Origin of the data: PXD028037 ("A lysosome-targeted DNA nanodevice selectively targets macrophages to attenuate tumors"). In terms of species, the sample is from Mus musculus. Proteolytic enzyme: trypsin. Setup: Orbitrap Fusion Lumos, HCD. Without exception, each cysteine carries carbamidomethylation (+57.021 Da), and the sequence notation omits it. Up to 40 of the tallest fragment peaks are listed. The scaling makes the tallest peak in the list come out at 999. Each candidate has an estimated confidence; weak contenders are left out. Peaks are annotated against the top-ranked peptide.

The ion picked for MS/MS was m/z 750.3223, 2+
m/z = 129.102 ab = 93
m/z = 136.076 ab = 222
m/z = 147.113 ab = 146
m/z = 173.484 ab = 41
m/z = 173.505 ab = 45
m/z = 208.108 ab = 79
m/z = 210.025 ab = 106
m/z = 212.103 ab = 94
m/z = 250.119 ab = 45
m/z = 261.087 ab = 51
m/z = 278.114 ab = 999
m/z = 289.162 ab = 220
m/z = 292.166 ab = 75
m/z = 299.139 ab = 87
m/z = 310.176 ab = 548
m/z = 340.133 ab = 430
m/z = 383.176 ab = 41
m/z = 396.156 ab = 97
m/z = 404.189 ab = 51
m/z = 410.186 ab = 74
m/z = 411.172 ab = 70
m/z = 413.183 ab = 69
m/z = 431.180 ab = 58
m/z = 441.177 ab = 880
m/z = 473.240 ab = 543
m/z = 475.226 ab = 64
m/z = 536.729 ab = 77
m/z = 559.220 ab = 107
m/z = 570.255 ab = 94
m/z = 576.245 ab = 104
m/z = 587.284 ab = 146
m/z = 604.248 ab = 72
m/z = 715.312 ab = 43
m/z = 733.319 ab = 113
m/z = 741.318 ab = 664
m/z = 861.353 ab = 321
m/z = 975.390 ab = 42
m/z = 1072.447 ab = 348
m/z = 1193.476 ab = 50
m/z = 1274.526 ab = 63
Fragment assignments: 289.16 -> y3 | 404.19 -> y4 | 475.23 -> y5 | 861.35 -> y8 | 431.18 -> y8 2+ | 975.39 -> y9 | 1072.45 -> y10 | 536.73 -> y10 2+ | 1274.53 -> y12 | 208.11 -> b2-H2O | 340.13 -> b3-NH3 | 410.19 -> b4-H2O | 411.17 -> b4-NH3 | 1193.48 -> b11-H2O | 741.32 -> p-H2O 2+
Peptide matches:
1. QPMAPNPCEAN(deam)GGR 99%
Explained intensity: 35% | Bonds covered: 7 of 13 | Protein: Prolow-density lipoprotein receptor-related protein 1 (Lrp1, Q91ZX7) | Position in protein: 1534-1547 | Protein's organism: Mus musculus | Order not fixed by the main ion series: Q1-P2, M3-A4, P7-E9, G12-R14